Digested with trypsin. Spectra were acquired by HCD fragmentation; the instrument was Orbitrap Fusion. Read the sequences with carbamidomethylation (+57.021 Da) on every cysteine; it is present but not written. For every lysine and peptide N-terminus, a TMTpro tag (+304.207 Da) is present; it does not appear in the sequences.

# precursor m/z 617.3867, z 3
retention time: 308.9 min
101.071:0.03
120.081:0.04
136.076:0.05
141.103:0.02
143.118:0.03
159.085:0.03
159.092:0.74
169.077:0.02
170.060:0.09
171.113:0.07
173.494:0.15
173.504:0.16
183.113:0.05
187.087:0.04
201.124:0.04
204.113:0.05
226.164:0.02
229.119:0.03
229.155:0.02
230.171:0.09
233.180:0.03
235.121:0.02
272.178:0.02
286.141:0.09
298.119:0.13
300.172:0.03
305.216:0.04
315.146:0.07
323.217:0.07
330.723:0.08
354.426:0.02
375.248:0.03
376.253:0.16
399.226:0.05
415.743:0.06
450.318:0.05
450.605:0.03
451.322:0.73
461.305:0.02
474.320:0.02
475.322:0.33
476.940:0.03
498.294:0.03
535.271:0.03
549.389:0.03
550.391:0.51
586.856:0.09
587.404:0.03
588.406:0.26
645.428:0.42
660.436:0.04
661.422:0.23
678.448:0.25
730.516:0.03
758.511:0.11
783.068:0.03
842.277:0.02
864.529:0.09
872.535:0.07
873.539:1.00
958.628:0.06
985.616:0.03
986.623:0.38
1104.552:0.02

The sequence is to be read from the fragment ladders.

With a charge of 3+, the precursor at m/z 617.3867 amounts to 1849.138 Da as a neutral molecule.

Beginning at water plus a proton (19.018), read the y ions from the C-terminus:
y1 451.322: +432.304 = K(+304.21)
y2 550.391: +99.069 = V
y3 678.448: +128.057 = Q
y4 864.529: +186.081 = W
Subtracting the last y ion from MH+: 985.62 = a gap that this step does not resolve

b series, read from the N-terminus, beginning at a proton (1.007):
b1 376.253: +375.246 = A with the terminal +304.21
b2 475.322: +99.069 = V
b3 588.406: +113.084 = L/I
b4 645.428: +57.022 = G
b5 758.511: +113.083 = L/I
b6 873.539: +115.028 = D
b7 986.623: +113.084 = L/I

The peptide that matches is AVLGLDLWQVK, with a calculated mass of 1849.132 Da. Telling L from I takes more than these masses.

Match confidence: very strong, 99%
Assignments: 101.071 (imm(Q)), 143.118 (internal LG-CO), 159.092 (imm(W)), 171.113 (internal LG), 201.124 (internal LD-CO), 226.164 (y1 2+), 229.119 (internal LD), 272.178 (internal LW-CO), 286.141 (internal GLD), 300.172 (internal LW), 305.216 (tag ion), 315.146 (internal WQ), 376.253 (b1), 399.226 (internal LGLD), 451.322 (y1), 475.322 (b2), 550.391 (y2), 588.406 (b3), 645.428 (b4), 660.436 (y3-H2O), 661.422 (y3-NH3), 678.448 (y3), 730.516 (a5), 758.511 (b5), 864.529 (y4), 873.539 (b6), 958.628 (a7), 986.623 (b7)